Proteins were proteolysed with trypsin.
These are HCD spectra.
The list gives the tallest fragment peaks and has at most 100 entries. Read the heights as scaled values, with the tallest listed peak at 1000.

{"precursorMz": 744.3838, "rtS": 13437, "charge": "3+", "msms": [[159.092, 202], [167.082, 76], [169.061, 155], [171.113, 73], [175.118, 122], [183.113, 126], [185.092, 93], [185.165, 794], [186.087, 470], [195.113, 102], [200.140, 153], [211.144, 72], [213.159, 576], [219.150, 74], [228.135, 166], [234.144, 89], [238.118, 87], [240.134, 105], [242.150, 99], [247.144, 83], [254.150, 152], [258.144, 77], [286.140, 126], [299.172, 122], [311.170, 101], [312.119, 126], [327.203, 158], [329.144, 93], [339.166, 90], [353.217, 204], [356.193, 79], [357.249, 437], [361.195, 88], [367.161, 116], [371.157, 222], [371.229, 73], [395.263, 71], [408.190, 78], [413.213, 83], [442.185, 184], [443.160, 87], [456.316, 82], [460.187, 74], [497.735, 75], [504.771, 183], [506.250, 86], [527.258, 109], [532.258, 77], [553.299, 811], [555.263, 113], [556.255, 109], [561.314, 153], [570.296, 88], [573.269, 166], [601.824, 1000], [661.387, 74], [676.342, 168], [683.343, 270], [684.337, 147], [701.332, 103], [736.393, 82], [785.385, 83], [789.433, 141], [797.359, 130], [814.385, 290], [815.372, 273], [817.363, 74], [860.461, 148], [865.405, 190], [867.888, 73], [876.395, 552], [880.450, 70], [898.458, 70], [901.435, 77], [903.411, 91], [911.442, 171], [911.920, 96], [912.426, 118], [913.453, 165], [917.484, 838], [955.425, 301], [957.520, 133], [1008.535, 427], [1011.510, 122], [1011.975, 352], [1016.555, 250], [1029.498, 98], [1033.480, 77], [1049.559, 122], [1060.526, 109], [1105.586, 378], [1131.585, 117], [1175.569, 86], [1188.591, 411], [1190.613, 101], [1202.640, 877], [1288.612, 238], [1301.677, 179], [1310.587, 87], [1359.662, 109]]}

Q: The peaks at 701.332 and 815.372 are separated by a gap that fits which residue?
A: With a residue mass of 114.043, asparagine (N) matches the gap of 114.040.

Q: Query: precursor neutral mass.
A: Result 2230.130 Da; calc: (m/z − 1.00728) × 3.

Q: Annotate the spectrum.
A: y2 = 234.144, y7 = 661.387, y10 = 1008.535, y10^2 = 504.771, y11 = 1105.586, y11^2 = 553.299, y12 = 1202.640, y12^2 = 601.824, b3 = 329.144, b4 = 460.187, b5 = 573.269, b6 = 701.332, b7 = 815.372, b9 = 1029.498, b3-17 = 312.119, b4-17 = 443.160, b5-18 = 555.263, b7-18 = 797.359, int. LQN = 356.193

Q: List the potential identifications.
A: QAEMLQNLTPPPSYAATIASK
Match probability: 0.99
Alternative assignments: none found

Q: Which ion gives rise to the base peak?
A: Ion y12^2 is the peak at m/z 601.824: the last 12 residues (PPPSYAATIASK), charge 2+.

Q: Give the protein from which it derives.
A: Krueppel-like factor 5 (KLF5, Q13887), residues 315 to 335.

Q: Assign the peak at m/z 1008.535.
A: Identity of m/z 1008.535: y10 - the last 10 residues (PSYAATIASK), charge 1+.

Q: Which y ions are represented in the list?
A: y2, y7, y10, y11 and y12.